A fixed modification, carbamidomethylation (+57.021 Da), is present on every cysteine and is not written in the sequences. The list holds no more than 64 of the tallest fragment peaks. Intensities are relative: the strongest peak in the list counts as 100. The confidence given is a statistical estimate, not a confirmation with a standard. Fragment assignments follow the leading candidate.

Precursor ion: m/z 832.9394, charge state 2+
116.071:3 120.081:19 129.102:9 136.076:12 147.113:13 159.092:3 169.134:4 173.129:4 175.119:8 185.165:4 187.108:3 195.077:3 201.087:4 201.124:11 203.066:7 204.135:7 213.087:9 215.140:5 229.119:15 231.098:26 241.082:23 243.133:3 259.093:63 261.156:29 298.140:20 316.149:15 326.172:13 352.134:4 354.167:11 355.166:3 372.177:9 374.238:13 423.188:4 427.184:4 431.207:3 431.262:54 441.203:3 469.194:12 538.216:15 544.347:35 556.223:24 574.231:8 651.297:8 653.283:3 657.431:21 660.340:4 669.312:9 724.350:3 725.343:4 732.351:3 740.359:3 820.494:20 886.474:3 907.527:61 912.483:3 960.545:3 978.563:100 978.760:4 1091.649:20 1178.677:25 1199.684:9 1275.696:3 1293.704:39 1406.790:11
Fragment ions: 147.113 y1, 204.135 y2, 261.156 y3, 374.238 y4, 431.262 y5, 544.347 y6, 657.431 y7, 820.494 y8, 907.527 y9, 978.563 y10, 1091.649 y11, 1178.677 y12, 1293.704 y13, 1406.790 y14, 259.093 b2, 372.177 b3, 574.231 b5, 129.102 y1-18, 187.108 y2-17, 960.545 y10-18, 1275.696 y13-18, 241.082 b2-18, 354.167 b3-18, 469.194 b4-18, 556.223 b5-18, 669.312 b6-18, 231.098 a2, 173.129 internal SL-28, 201.124 internal SL, 203.066 internal DS, 215.140 internal EI-28, 229.119 internal ID, 243.133 internal EI, 298.140 internal IDS-18, 316.149 internal IDS, 136.076 Y immonium
Best match: EEIDSLASYILGLGGK
How sure: high, 99%
Mods: none
Formula: C74H121N17O26
Precursor mass error: -1.6 ppm
Intensity explained: 83%
Stretches of unproven order: none

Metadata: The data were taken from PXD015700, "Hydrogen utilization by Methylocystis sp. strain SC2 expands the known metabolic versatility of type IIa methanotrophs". Biological source: Methylocystis hydrogenophila. Sample conditions: strain: SC2; material: cells. The digest was prepared with trypsin. The mass spectrometer used for acquisition was Q Exactive.